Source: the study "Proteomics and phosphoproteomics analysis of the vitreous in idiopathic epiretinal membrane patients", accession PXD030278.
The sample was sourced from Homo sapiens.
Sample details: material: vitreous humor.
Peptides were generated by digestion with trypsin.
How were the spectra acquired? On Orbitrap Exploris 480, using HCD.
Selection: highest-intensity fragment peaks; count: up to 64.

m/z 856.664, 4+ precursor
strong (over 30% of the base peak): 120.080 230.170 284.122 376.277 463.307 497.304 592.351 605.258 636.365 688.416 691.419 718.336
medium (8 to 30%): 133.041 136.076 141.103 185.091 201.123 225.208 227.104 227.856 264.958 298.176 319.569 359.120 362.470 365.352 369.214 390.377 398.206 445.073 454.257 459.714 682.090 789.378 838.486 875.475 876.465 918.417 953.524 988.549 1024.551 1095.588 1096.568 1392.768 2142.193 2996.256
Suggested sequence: (tmt)-SHC(triox)IAEVENDEMPADLPSLAADFVESK(tmt) [fairly high]
Modifications: a TMT 6/10/11-plex tag on the N-terminus, trioxidation on C3 and a TMT 6/10/11-plex tag on K27
Intensity explained: 66%
Bond coverage: 14 of 26
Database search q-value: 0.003
Protein match: Albumin (ALB, P02768)
Protein positions: 311-337
Protein's organism: Homo sapiens
Order not fixed by the main ion series: S1-H2, V7-L16, P17-L19
Peak identities:
| m/z | ion |
|---|---|
| 592.351 | y3 |
| 463.307 | y2 |
| 718.336 | b4 |
| 120.080 | imm(F) |
| 376.277 | y1 |
| 284.122 | internal-PAD |
| 691.419 | y4 |
| 605.258 | b3 |
| 230.170 | intact tag |
| 789.378 | b5 |
| 454.257 | b2 |
| 918.417 | b6 |
| 838.486 | y5 |
| 201.123 | internal-SL |
| 369.214 | internal-PSLA |
| 359.120 | internal-END |
| 1024.551 | y7 |
| 1392.768 | y11 |
| 953.524 | y6 |
| 1095.588 | y8 |
| 298.176 | internal-LPS |
| 459.714 | b6^2+ |
| 185.091 | internal-PS |